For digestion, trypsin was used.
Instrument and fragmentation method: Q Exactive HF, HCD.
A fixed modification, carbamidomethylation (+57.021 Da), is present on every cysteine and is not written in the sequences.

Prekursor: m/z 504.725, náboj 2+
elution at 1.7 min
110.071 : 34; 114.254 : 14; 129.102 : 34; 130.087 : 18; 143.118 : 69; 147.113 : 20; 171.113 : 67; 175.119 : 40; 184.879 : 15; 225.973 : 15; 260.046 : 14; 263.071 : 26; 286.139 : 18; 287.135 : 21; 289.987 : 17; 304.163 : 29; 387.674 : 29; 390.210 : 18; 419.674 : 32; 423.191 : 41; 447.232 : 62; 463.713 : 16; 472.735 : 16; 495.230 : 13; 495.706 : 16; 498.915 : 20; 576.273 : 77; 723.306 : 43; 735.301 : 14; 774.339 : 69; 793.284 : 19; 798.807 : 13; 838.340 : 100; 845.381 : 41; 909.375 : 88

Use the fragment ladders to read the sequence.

Since the precursor at m/z 504.725 has charge 2+, its neutral mass is 1007.435 Da.

y ladder, starting at 19.018 for water plus a proton, read from the C-terminus:
y1 175.119: +156.101 = R
y3 390.210: +215.091 = possibly N + T, or Q + S
y4 447.232: +57.022 = G
y5 576.273: +129.041 = E
y6 723.306: +147.033 = M(+15.99)
y7 838.340: +115.034 = D
y8 909.375: +71.035 = A
From the final y ion to the whole peptide (MH+): 99.07 = V

b series, N-terminal end first, starting from the mass of a proton (1.007):
b2 171.113: +170.106 = possibly A + V, or G + L/I
b3 286.139: +115.026 = D

Reading, N- to C-terminus: VADM(ox)EG{215.091}R (unresolved stretches are given as masses).

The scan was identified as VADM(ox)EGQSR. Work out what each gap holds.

QS weighs 215.091, for the gap of 215.091.
Calculated mass 1007.434 Da; observed 1007.435 Da.

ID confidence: 99%
Fragment ions:
- y1, 175.119
- y3, 390.210
- y4, 447.232
- y5, 576.273
- y6, 723.306
- y7, 838.340
- y7^2+, 419.674
- y8, 909.375
- b2, 171.113
- b3, 286.139
- y7-64, 774.339
- y7-64^2+, 387.674
- y8-64, 845.381
- a2, 143.118
- DM(ox) internal, 263.071